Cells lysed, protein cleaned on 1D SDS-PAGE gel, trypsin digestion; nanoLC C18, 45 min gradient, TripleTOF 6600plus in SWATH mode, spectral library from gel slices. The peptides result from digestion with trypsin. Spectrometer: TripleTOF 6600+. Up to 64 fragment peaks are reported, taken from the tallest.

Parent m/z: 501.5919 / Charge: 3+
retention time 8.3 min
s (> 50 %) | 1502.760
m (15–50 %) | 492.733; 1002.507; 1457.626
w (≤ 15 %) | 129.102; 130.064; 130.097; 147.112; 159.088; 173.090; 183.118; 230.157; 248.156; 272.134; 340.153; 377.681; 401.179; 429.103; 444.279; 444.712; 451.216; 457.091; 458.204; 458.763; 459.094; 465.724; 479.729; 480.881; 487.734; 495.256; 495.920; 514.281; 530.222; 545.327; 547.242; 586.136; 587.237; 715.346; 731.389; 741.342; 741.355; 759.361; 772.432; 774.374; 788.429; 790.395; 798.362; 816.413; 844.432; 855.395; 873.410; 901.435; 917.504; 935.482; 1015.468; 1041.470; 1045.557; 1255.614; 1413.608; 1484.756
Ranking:
- RDGEEKGWTPVTK, high, 90%
Theoretical neutral mass: 1501.7525 Da | Intensity explained: 44% | Backbone bonds with an ion: 8 of 12 | Precursor neutral mass: 1501.754 Da | Stretches of unproven order: R1-D2, G3-E4, G7-W8, P10-V11
Interpreted peaks: 1502.760: prec | 129.102: y(1)-H2O | 147.112: y(1) | 788.429: y(7) | 444.279: y(4) | 587.237: b(5) | 1045.557: y(9) | 1255.614: b(11) | 545.327: y(5) | 715.346: b(6) | 479.729: b(8)^2+ | 458.763: y(8)^2+ | 458.204: b(4) | 514.281: y(9)-H2O^2+ | 495.920: prec-NH3^3+ | 248.156: y(2) | 272.134: b(2) | 377.681: b(7)-H2O^2+ | 1041.470: b(9)-H2O